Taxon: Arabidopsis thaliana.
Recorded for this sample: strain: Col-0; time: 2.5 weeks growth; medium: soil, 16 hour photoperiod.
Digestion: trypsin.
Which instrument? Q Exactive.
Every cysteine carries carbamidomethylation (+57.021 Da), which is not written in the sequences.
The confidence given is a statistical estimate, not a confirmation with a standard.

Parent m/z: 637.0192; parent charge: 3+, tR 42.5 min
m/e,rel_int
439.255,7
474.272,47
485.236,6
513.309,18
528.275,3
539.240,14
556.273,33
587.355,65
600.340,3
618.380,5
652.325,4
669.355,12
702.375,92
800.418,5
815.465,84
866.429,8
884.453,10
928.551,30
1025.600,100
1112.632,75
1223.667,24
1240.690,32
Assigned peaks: 1025.600 -> y9+, 702.375 -> y6+, 815.465 -> y7+, 1112.632 -> y10+, 587.355 -> y5+, 474.272 -> y4+, 556.273 -> b6+, 1240.690 -> y11+, 928.551 -> y8+, 1223.667 -> y11-NH3+, 513.309 -> y9++, 539.240 -> b6-NH3+, 669.355 -> b7+, 884.453 -> b9+, 866.429 -> b9-H2O+, 439.255 -> PLLD internal, 485.236 -> b5+, 652.325 -> b7-NH3+, 528.275 -> a6+
Assignment: DAALNAIQSPLLDIGIER
Chance of being right: 99%
Mods: none
Calculated mass: 1908.0316 Da
Bonds covered: 10 of 17